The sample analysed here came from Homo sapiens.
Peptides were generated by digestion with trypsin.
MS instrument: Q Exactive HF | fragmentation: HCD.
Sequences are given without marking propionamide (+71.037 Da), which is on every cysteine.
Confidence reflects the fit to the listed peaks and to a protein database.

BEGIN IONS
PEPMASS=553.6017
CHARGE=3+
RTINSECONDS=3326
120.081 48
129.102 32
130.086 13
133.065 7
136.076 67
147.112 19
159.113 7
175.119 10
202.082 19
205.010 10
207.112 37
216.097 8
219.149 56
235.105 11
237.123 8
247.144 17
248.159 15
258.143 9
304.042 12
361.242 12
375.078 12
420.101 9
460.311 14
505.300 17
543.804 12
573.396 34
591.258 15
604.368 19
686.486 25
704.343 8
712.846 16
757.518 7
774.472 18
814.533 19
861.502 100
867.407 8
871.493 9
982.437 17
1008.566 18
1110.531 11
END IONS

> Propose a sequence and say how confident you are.
AYSNIKDYIDEAEK
How sure: confident, 99%

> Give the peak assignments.
y1-H2O = 129.102, y1-NH3 = 130.086, immonium Y = 136.076, y1 = 147.112, a2 = 207.112, b2 = 235.105, y2-H2O = 258.143, y5 = 591.258, y6 = 704.343, y12²⁺ = 712.846, y7 = 867.407, y8 = 982.437, y9 = 1110.531

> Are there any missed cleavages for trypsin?
1, namely after K6.

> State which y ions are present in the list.
y1, y5, y6, y7, y8, y9 and y12.

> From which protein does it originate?
Laminin subunit alpha-2 (LAMA2, P24043), residues 1927 to 1940.

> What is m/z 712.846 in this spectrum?
Assignment for m/z 712.846: y12²⁺, i.e. the last 12 residues (SNIKDYIDEAEK), charge 2+.